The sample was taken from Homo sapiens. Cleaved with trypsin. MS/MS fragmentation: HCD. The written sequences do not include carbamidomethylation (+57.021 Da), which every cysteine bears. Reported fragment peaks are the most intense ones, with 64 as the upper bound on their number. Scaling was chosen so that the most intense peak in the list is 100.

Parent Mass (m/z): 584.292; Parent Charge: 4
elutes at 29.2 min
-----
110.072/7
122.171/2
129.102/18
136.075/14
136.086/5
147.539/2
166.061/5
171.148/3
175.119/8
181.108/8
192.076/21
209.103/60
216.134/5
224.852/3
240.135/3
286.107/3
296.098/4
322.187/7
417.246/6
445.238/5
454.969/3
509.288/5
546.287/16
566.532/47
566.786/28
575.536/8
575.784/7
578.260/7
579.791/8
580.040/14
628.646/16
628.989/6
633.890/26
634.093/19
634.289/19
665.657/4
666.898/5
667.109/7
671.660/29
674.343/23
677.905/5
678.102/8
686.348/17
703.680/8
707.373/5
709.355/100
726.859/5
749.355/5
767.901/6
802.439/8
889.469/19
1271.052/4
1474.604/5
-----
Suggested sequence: AHLEYRSAEMEKSKQELER
Estimated confidence: near certain, 99%
PTMs: none
Monoisotopic mass: 2333.1434 Da
Explained intensity: 63%
Bond coverage: 11 of 18
Protein match: Tripartite motif-containing protein 16 (TRIM16, O95361)
Protein positions: 253-271
Species: Homo sapiens
Precursor neutral mass: 2333.139 Da
Order taken from the database: Y5-E11, L17-E18
Identified fragments:
-----
110.072/7 = immonium H
122.171/2 = unassigned
129.102/18 = unassigned
136.075/14 = immonium Y
136.086/5 = unassigned
147.539/2 = unassigned
166.061/5 = unassigned
171.148/3 = unassigned
175.119/8 = y1
181.108/8 = a2
192.076/21 = unassigned
209.103/60 = b2
216.134/5 = internal KS
224.852/3 = unassigned
240.135/3 = unassigned
286.107/3 = unassigned
296.098/4 = unassigned
322.187/7 = b3
417.246/6 = y3
445.238/5 = y7^2+
454.969/3 = unassigned
509.288/5 = y8^2+
546.287/16 = y4
566.532/47 = y18^4+
566.786/28 = y18^4+ 13C
575.536/8 = unassigned
575.784/7 = unassigned
578.260/7 = unassigned
579.791/8 = p-H2O^4+
580.040/14 = p-NH3^4+
628.646/16 = y15^3+
628.989/6 = unassigned
633.890/26 = unassigned
634.093/19 = unassigned
634.289/19 = unassigned
665.657/4 = unassigned
666.898/5 = unassigned
667.109/7 = unassigned
671.660/29 = y16^3+
674.343/23 = y5
677.905/5 = unassigned
678.102/8 = unassigned
686.348/17 = unassigned
703.680/8 = unassigned
707.373/5 = unassigned
709.355/100 = y17^3+
726.859/5 = unassigned
749.355/5 = unassigned
767.901/6 = unassigned
802.439/8 = y6
889.469/19 = y7
1271.052/4 = unassigned
1474.604/5 = unassigned
-----